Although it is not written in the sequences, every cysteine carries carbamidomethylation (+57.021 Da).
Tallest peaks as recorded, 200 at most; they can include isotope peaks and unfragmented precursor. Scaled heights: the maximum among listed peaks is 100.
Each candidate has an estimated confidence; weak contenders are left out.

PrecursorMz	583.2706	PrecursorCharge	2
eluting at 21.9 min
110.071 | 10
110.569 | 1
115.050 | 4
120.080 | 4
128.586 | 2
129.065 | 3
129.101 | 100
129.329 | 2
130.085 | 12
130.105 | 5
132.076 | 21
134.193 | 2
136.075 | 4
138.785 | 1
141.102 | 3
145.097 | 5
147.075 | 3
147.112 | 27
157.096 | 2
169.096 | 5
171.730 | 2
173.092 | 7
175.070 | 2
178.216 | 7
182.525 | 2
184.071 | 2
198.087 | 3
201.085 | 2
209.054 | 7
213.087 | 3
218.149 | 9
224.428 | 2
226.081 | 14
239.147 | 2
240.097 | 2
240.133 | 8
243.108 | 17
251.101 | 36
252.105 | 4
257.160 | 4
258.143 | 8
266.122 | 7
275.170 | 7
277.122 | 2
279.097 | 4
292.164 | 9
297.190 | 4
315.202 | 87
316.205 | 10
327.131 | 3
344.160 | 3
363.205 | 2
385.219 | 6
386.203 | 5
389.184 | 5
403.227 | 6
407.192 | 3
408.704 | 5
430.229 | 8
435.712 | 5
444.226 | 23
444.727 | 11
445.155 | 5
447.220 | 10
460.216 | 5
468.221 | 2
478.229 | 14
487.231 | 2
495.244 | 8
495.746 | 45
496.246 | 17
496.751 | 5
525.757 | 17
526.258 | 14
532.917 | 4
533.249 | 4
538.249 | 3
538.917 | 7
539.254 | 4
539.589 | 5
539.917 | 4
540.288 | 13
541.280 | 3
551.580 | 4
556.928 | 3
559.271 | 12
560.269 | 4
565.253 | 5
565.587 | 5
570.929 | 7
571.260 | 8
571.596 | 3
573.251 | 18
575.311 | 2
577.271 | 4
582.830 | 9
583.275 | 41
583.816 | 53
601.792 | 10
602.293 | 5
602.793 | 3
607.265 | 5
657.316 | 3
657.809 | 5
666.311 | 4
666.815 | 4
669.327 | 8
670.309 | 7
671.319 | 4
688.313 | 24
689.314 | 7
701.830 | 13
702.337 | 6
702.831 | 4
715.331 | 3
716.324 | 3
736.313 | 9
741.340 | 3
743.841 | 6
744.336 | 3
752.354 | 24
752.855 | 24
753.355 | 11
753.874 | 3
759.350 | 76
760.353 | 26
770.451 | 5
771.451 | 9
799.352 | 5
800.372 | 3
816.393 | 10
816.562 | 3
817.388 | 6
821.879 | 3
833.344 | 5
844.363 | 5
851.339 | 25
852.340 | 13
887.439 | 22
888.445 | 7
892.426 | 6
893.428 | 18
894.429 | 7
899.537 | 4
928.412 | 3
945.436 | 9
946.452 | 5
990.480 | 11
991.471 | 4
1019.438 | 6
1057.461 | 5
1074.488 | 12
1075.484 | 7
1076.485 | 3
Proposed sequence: DYKAEEDPAK
Estimated confidence: 99%
Modifications: none
Elemental formula: C50H76N12O20
Matched intensity: 47%
Cleavages seen: 9 of 9
Species: Homo sapiens
Precursor neutral mass: 1164.527 Da
Assigned peaks: y1-H2O = 129.101, y3 = 315.202, y7 = 759.350, a2 = 251.101, y1 = 147.112, y7+i = 760.353, b7 = 851.339, y6 = 688.313, y8²⁺ = 444.226, y8 = 887.439, y9²⁺ = 525.757, b4 = 478.229, y9²⁺+i = 526.258, b7+i = 852.340, y5 = 559.271, y1-NH3 = 130.085, y8²⁺+i = 444.727, y3+i = 316.205, b6 = 736.313, int YK = 292.164, y2 = 218.149, y4 = 430.229, y8+i = 888.445, y6-H2O = 670.309, int AE-CO = 173.092, y6+i = 689.314, b9 = 1019.438, b4-H2O = 460.216, b3-H2O = 389.184, b5 = 607.265, y8-NH3²⁺ = 435.712, int AEED = 445.155, y1-H2O+i = 130.105, int PA = 169.096, y3-H2O = 297.190, imm Y = 136.075, a2+i = 252.105, b2 = 279.097, y5+i = 560.269, int PA-CO = 141.102, b3 = 407.192, y7-H2O = 741.340, int DP = 213.087, int YKA = 363.205, int AE = 201.085

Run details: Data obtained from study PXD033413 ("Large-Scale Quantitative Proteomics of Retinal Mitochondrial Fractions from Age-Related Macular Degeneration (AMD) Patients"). The sample analysed here came from Homo sapiens. Protease: trypsin. The instrument in this experiment was Orbitrap Fusion Lumos.